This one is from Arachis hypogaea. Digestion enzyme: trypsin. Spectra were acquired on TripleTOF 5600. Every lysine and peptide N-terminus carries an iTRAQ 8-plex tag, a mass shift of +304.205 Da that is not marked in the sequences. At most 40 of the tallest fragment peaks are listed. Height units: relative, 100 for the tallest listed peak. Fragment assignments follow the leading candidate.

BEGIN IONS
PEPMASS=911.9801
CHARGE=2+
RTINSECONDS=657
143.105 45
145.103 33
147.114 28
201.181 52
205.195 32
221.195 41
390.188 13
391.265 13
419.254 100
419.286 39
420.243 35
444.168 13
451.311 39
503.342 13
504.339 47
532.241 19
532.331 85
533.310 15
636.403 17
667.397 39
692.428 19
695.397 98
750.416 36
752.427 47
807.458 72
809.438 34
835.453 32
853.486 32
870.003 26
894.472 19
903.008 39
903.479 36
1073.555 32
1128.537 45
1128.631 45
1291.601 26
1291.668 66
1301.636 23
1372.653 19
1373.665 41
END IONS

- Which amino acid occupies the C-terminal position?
  That is lysine (K).

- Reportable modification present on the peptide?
  Negative.

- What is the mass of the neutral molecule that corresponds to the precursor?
  From (m/z − 1.00728) × 2 we get 1821.946 Da.

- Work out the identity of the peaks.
  451.31 y1, 636.40 y3, 807.46 y6, 1291.67 y10, 419.25 b1, 532.33 b2, 695.40 b3, 752.43 b4, 853.49 b5, 1073.56 b7, 1372.65 b11, 835.45 b5-H2O, 391.27 a1, 504.34 a2, 667.40 a3, 903.01 p-H2O²⁺, 903.48 p-NH3²⁺

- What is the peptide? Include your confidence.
  NLYGTYGGGANK
Reliability: 99%
Next best: none close

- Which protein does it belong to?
  Aquaporin (Ahy_B07g087877, A0A444YD85), residues 160 to 171; the same sequence is also encoded elsewhere (other genes: 1).

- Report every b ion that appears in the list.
  b1, b2, b3, b4, b5, b7 and b11.

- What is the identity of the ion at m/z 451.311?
  m/z 451.311 corresponds to y1, i.e. the last residue (K), charge 1+.

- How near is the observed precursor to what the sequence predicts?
  Since the calculated m/z is 911.9990, the error works out to -20.7 ppm.